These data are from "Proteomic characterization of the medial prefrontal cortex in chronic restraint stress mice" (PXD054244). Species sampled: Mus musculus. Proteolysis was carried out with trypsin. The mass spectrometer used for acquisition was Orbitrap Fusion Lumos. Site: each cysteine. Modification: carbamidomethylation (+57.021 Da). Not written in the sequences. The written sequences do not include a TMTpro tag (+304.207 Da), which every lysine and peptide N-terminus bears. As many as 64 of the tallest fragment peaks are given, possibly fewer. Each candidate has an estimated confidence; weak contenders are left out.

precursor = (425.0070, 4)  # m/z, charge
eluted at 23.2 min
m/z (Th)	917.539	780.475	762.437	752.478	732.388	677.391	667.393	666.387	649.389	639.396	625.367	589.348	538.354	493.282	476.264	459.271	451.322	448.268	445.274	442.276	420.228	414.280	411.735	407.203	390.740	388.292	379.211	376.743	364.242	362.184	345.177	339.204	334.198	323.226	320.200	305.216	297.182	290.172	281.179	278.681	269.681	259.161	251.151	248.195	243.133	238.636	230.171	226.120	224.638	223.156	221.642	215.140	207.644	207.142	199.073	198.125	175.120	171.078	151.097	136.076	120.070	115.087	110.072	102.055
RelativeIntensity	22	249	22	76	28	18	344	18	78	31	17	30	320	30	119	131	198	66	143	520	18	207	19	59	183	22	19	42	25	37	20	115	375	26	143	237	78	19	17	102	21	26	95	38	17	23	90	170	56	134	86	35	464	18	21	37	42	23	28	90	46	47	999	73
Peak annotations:
mz,ion
110.07,imm. H
442.28,b1
334.20,b3++
667.39,b3
538.35,y2
780.48,b4
305.22,tag ion
414.28,a1
451.32,y1
390.74,b4++
226.12,int. PQ
223.16,int. LH-CO
459.27,b5++
476.26,int. PQLH
339.20,int. PQL
251.15,int. LH
221.64,b1++
649.39,y3-H2O
752.48,a4
102.06,imm. E
198.13,int. PQ-CO
215.14,int. IE-CO
639.40,a3
493.28,int. LHIE
589.35,int. PQLHI
917.54,b5
269.68,y2++
379.21,int. QLH
243.13,int. IE
Top candidate: HPQLHIESK
Confidence: firm
Modifications: only the fixed ones; Monoisotopic mass: 1695.9917 Da; Precursor error: +4.2 ppm; Share of listed intensity explained: 72%; Stretches of unproven order: P2-Q3, I6-E7